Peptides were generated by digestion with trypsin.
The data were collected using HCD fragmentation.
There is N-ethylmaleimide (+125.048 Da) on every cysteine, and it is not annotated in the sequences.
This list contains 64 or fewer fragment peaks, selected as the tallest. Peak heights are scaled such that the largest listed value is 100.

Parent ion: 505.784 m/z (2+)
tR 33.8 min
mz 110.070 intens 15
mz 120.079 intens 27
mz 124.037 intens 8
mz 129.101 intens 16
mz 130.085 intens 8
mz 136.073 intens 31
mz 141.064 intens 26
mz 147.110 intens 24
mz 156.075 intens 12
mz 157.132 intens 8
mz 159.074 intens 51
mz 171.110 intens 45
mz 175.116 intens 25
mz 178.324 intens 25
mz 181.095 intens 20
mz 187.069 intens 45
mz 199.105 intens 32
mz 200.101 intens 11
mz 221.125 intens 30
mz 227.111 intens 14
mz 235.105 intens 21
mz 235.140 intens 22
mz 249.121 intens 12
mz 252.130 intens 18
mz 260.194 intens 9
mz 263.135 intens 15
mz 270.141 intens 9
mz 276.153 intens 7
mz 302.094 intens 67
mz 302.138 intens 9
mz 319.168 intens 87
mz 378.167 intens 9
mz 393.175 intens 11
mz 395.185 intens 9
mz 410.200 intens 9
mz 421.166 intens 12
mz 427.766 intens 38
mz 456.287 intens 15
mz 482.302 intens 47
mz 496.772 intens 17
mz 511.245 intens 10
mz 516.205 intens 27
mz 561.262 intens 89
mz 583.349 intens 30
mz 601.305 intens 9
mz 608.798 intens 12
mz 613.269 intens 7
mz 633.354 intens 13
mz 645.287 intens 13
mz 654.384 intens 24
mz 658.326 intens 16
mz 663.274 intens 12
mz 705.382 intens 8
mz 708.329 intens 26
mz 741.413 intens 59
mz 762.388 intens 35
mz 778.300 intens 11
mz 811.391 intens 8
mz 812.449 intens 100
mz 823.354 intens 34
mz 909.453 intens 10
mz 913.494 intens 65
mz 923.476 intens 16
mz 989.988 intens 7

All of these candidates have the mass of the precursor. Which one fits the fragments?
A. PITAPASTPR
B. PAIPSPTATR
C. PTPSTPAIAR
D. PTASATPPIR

Choice D (PTASATPPIR). The b and y ion matches total 2 for A, 2 for B, 4 for C and 9 for D.

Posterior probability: 99%
Annotation: 171.110 -> a2, 175.116 -> y1, 181.095 -> b2-H2O, 199.105 -> b2, 252.130 -> b3-H2O, 270.141 -> b3, 410.200 -> b5-H2O, 482.302 -> y4, 496.772 -> prec-H2O++, 511.245 -> b6-H2O, 583.349 -> y5, 654.384 -> y6, 741.413 -> y7, 812.449 -> y8, 913.494 -> y9